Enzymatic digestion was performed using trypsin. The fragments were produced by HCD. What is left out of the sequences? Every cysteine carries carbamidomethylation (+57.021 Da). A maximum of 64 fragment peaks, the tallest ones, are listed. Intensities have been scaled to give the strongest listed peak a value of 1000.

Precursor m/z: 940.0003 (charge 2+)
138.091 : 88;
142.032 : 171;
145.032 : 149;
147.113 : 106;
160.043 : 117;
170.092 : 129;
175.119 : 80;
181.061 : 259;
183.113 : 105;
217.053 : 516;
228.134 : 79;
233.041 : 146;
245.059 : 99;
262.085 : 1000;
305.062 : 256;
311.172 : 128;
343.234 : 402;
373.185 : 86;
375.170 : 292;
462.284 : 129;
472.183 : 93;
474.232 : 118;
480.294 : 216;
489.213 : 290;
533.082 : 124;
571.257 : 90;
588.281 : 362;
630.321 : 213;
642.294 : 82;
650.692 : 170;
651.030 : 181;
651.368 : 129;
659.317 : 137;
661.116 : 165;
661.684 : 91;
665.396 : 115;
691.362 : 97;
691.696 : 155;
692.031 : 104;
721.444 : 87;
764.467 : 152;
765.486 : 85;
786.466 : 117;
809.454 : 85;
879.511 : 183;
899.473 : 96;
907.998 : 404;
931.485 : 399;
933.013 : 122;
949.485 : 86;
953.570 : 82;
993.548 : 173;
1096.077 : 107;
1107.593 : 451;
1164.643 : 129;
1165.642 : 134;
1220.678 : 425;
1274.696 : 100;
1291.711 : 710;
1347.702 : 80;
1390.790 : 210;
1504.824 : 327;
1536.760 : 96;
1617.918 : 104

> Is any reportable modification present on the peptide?
Yes, as follows: oxidation on M2.

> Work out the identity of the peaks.
- 147.113: y1
- 343.234: y3
- 480.294: y4
- 721.444: y6
- 879.511: y8
- 993.548: y9
- 1107.593: y10
- 1220.678: y11
- 1291.711: y12
- 1390.790: y13
- 1504.824: y14
- 1617.918: y15
- 809.454: y15++
- 262.085: b2
- 375.170: b3
- 489.213: b4
- 588.281: b5
- 659.317: b6
- 1536.760: b14
- 462.284: y4-H2O
- 1274.696: y12-NH3
- 245.059: b2-NH3
- 311.172: b3-CH4SO
- 472.183: b4-NH3
- 571.257: b5-NH3
- 642.294: b6-NH3
- 907.998: precursor-CH4SO++
- 931.485: precursor-NH3++
- 228.134: IN internal

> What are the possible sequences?
NM[Oxidation]INVALNNGTLQHPVK
Confidence: high, 99%

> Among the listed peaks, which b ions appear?
b2, b3, b4, b5, b6 and b14.

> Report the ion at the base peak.
The peak at m/z 262.085 comes from b2, that is, the first 2 residues (NM), charge 1+.